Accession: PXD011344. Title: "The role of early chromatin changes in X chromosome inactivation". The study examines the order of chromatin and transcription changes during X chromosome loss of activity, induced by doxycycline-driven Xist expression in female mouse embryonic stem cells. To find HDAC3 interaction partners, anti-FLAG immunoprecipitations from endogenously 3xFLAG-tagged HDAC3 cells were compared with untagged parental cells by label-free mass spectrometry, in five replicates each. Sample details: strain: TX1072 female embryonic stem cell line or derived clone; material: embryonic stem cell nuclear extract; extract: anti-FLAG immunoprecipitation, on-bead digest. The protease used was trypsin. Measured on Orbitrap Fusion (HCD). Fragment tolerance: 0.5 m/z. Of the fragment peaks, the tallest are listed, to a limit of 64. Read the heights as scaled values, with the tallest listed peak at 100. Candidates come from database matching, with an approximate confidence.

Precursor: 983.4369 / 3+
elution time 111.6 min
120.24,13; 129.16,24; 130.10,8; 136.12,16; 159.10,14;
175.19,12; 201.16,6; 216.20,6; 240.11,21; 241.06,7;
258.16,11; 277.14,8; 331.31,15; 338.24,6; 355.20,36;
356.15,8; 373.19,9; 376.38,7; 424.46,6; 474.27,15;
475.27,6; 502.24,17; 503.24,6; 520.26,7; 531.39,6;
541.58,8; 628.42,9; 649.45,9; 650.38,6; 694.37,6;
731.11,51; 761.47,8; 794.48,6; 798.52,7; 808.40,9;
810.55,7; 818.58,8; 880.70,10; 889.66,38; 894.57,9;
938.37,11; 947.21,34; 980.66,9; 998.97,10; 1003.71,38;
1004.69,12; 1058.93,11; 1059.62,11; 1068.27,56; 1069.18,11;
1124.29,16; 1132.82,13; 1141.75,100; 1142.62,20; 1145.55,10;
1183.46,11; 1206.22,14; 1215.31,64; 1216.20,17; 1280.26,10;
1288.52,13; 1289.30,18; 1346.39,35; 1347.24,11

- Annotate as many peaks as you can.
  1141.75 (y19++) | 1215.31 (y20++) | 1068.27 (y18++) | 731.11 (y12++) | 889.66 (y15++) | 1003.71 (y17++) | 355.20 (b3-H2O) | 1346.39 (y22++) | 947.21 (y16++) | 240.11 (b2-H2O) | 502.24 (b4-H2O) | 331.31 (y2) | 1206.22 (y20-H2O++) | 1288.52 (y21++) | 120.24 (imm(F)) | 175.19 (y1) | 258.16 (b2) | 373.19 (b3) | 761.47 (y19+++) | 810.55 (y20+++) | 520.26 (b4) | 531.39 (y4-H2O)

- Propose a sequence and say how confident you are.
  1) EQDFFFELDAMDHLQSFIADCDRR (almost certain)

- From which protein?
  Putative RNA-binding protein Luc7-like 2 (Luc7l2, Q7TNC4), residues 77 to 100.